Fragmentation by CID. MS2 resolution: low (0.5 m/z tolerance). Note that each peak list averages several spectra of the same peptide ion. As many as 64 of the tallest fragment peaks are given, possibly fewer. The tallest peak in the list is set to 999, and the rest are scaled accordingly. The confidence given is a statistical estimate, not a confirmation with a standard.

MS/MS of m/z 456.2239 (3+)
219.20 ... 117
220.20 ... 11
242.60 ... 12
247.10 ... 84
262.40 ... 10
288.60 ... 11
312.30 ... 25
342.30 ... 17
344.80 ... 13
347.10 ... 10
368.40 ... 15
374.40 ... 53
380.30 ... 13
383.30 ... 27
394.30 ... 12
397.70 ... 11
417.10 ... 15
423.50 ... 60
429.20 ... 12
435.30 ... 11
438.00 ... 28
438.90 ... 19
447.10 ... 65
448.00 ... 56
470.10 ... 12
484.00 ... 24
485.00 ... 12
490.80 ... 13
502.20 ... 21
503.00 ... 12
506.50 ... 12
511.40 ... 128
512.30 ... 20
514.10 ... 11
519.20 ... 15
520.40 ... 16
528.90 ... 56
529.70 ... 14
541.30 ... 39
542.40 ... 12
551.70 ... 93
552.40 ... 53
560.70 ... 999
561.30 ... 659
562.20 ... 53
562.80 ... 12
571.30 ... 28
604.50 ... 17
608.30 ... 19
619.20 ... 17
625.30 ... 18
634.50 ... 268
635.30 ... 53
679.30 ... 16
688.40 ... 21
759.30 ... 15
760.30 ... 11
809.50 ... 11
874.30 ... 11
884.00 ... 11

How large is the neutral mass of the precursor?
1365.650 Da. Working: subtract the proton mass 1.00728 from the m/z, then multiply by 3.

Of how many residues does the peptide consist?
12 residues.

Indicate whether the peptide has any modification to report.
Yes. Present: oxidation on M4.

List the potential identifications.
VFVM(ox)DAFGTAHR - very high

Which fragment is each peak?
y(10)^2 = 560.70; y(11)^2 = 634.50; y(9)^2 = 511.40; a(2) = 219.20; y(10)-H2O^2 = 551.70; b(2) = 247.10; y(11)^3 = 423.50; y(10)^3 = 374.40; y(5) = 541.30; y(8)^2 = 438.00; y(3) = 383.30; y(2) = 312.30; y(6) = 688.40; y(5) isotope = 542.40